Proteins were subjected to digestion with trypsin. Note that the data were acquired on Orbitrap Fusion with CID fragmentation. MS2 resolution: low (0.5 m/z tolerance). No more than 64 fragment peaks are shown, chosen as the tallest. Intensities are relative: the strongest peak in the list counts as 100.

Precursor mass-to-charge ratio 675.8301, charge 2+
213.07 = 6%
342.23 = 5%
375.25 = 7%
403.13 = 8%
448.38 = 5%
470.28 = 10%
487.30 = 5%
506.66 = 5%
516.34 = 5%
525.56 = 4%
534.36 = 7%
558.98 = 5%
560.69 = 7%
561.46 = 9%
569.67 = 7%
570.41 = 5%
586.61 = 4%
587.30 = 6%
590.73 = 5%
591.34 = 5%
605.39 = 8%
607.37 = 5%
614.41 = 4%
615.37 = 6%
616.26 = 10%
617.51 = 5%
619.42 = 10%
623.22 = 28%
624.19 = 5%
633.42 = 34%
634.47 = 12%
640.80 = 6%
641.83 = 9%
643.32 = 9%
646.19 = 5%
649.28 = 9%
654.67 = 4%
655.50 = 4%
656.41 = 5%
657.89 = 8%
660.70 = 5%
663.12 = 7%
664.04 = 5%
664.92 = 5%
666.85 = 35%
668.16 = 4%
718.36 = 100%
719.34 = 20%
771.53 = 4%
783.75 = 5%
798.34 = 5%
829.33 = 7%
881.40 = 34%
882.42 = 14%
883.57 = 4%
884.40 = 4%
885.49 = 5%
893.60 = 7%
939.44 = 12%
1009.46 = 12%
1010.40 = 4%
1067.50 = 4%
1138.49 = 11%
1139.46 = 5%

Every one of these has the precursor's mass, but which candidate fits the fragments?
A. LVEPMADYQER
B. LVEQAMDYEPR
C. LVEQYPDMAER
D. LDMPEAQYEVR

C, namely LVEQYPDMAER.

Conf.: 99%
Assignments: 342.23 b3, 375.25 y3, 470.28 b4, 605.39 a5, 615.37 b5-H2O, 616.26 b5-NH3, 619.42 y10²⁺, 633.42 b5, 634.47 b5+i, 666.85 p-H2O²⁺, 718.36 y6, 719.34 y6+i, 881.40 y7, 882.42 y7+i, 1009.46 y8, 1010.40 y8+i, 1138.49 y9, 1139.46 y9+i